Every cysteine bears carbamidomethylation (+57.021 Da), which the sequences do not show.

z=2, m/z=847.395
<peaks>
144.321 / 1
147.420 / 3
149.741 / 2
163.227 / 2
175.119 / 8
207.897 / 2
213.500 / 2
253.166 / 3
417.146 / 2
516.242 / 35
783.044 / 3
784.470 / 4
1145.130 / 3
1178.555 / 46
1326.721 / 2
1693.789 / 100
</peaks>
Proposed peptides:
#1 IRPGEYYPSDPEDR (possible, 60%)
Observed mass: 1692.775 Da
Peak identities: 175.119 = y1+; 253.166 = b2-NH3+; 516.242 = y4+; 1178.555 = b10+; 1693.789 = prec+

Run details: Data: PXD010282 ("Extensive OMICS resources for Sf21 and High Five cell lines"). The study's record names Spodoptera frugiperda and Trichoplusia ni. Sample details: strain: High Five; material: cells; extract: tryptic peptides, high pH reversed-phase prefractionated; method: MaxQuant Andromeda peak list, HCD FTMS. The proteins had been digested by trypsin. Fragment m/z values are singly charged equivalents where a charge could be assigned, and as recorded otherwise.